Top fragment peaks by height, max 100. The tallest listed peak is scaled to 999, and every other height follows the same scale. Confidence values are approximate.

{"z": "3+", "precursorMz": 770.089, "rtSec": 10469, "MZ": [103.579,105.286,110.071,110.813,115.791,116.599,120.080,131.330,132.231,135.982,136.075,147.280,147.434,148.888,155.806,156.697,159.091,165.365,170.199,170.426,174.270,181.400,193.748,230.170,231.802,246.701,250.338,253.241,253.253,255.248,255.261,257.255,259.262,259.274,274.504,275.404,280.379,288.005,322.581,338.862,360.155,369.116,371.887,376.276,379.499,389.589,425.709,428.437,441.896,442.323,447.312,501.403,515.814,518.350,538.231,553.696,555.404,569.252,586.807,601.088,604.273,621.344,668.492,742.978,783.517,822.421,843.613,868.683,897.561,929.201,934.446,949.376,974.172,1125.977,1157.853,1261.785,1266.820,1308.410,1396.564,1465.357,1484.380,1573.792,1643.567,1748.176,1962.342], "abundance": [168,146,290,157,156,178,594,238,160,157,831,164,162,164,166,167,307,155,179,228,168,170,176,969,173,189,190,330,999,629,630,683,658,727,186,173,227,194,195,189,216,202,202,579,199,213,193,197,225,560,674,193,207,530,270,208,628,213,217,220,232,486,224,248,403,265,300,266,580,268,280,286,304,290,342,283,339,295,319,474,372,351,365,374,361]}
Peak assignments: {"y1 +K[TMT6plex]": 376.276, "y2 +A": 447.312, "y3 +A": 518.350, "b2 +[TMT6plex]-LV": 442.323, "b3 +I": 555.404, "b4 +L": 668.492, "b5 +D": 783.517, "b6 +N": 897.561, "immonium Y": 136.075, "immonium W": 159.091, "whole tag": 230.170}
Best match: [TMT6plex]-LVILDNYDNVSEWAAK[TMT6plex]
Reliability: almost certain, 99%
Also possible: none found
Theoretical neutral mass: 2307.2516 Da | Backbone bonds with an ion: 8 of 15 | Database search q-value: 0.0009

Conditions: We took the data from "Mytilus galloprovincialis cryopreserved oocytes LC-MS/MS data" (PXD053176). Organism(s): Mytilus galloprovincialis. Sample details: material: oocytes; multiplexed conditions: seawater control, DMSO 1.5 M, ethylene glycol 1.5 M, each cryoprotectant with flash freezing or monitored slow freezing; fraction: 5. Proteolysis was carried out with trypsin. Mass spectrometer used: LTQ Orbitrap Elite.